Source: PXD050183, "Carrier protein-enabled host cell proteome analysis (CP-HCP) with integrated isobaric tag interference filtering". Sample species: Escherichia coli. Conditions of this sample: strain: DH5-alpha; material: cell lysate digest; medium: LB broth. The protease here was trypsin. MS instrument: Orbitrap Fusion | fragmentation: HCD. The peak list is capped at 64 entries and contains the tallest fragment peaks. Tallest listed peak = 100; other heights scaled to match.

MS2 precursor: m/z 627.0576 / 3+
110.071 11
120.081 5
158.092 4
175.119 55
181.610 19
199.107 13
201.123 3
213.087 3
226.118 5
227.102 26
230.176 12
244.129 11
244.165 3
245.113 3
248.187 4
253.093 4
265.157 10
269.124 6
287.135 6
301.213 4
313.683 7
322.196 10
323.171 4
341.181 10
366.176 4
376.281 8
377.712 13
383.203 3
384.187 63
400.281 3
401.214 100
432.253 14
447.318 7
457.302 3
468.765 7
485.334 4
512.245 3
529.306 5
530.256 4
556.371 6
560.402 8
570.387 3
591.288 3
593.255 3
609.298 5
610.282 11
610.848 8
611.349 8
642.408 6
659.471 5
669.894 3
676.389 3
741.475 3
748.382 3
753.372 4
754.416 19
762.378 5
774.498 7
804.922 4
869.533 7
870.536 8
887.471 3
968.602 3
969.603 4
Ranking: {"(tmt)-AVLEVAGVHN(deam)VLAK(tmt)": "90%"}
Formula: C80[13C]8H149N19[15N]2O23 | Monoisotopic mass: 1878.1344 Da | Precursor mass error: +8.8 ppm | Intensity explained: 16% | Bonds covered: 11 of 13 | Taxon: Escherichia coli | Observed mass: 1878.151 Da
Ion assignments: 110.071 (imm H), 301.213 (b1), 376.281 (y1), 400.281 (b2), 447.318 (y2), 560.402 (y3), 610.848 (b10²⁺), 611.349 (b10²⁺ 13C), 642.408 (b4), 659.471 (y4), 741.475 (b5), 774.498 (y5), 869.533 (b7), 870.536 (b7 13C), 968.602 (b8)